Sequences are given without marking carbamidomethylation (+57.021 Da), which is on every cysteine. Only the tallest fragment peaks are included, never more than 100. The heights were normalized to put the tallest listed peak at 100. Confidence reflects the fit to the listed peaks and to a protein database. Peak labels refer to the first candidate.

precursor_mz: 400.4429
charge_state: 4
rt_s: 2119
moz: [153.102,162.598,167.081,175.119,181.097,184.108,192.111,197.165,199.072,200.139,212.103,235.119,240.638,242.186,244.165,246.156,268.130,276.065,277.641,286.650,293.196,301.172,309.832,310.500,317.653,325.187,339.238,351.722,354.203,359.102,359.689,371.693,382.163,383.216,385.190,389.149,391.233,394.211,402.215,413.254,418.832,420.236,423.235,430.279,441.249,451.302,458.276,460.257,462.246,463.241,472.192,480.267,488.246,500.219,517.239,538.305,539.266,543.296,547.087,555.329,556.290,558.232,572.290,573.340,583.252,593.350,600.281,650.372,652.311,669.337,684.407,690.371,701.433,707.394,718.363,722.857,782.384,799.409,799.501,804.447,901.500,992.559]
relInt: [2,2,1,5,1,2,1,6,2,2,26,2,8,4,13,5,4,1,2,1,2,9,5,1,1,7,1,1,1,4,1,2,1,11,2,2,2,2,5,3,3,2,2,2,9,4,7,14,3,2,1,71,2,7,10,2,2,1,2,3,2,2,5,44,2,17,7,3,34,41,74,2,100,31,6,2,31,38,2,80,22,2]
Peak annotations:
- 175.119: y1
- 246.156: y2
- 383.216: y3
- 192.111: y3(2+)
- 480.267: y4
- 240.638: y4(2+)
- 593.350: y5
- 707.394: y6
- 354.203: y6(2+)
- 804.447: y7
- 901.500: y8
- 301.172: y8(3+)
- 242.186: b2
- 402.215: b3
- 517.239: b4
- 463.241: y4-NH3
- 690.371: y6-NH3
- 394.211: y7-NH3(2+)
- 385.190: b3-NH3
- 500.219: b4-NH3
- 600.281: b5-H3PO4
- 389.149: b6-H2O(2+)
- 325.187: int. PNL
- 462.246: int. NLPH
What it could be:
1. KLCDT[+79.9663]PPNLPHAR (99%)
Elemental formula: C65H108N21O22PS
Calculated monoisotopic mass: 1597.7436 Da
Precursor error: -0.7 ppm
Matched intensity: 37%
Bonds covered: 11 of 12
Precursor neutral mass: 1597.742 Da

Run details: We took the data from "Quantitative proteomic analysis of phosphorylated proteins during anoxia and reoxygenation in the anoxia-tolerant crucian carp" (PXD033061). The biological material was derived from Carassius carassius. Sample details: material: brain; extract: phosphopeptides (TiO2 enrichment). Peptides were generated by digestion with trypsin. Spectra from Q Exactive.